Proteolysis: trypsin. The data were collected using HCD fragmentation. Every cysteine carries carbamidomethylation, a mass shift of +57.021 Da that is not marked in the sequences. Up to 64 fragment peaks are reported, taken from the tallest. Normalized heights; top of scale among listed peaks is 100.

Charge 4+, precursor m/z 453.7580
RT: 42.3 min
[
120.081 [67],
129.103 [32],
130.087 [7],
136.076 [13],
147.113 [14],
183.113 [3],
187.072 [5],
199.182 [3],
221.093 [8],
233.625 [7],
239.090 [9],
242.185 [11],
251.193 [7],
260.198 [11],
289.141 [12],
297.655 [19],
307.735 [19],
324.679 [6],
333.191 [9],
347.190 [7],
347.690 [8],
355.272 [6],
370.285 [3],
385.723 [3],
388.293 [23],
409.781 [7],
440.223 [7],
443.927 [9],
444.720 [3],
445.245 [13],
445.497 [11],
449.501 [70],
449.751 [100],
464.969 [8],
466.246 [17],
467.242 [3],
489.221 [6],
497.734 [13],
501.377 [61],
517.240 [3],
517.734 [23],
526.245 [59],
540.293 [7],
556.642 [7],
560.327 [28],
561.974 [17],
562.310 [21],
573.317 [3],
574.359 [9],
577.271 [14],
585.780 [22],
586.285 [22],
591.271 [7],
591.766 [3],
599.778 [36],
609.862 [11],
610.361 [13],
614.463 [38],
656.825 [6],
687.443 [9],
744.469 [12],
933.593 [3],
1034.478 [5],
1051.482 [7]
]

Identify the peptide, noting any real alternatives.
KAEHQVGEDGFLLKIK
Probability: 0.99

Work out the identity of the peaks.
ion	m/z
p-17(4+)+i	449.751
p-17(4+)	449.501
imm F	120.081
y4	501.377
b10(2+)	526.245
y5	614.463
b11(2+)	599.778
y1-18	129.103
y10(2+)	560.327
y3	388.293
b10-17(2+)	517.734
y15(3+)+i	562.310
b5(2+)	297.655
y5(2+)	307.735
y15(3+)	561.974
b4	466.246
y1	147.113
b5-17	577.271
b9(2+)	497.734
y11(2+)+i	610.361
b5-17(2+)	289.141
y2	260.198
y11(2+)	609.862
y2-18	242.185
y7(2+)	409.781
b6(2+)	347.190
b4(2+)	233.625
b10	1051.482
y1-17	130.087
y4(2+)	251.193
b11-17(2+)	591.271
b8(2+)	440.223
b9-17(2+)	489.221
int LLK	355.272
int GE	187.072
b10-18(2+)	517.240
b2-17	183.113
y3-18	370.285

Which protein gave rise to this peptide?
Signal transducer and activator of transcription 5A (STAT5A, P42229), residues 71 to 86 (not unique: other genes encoding it, 1).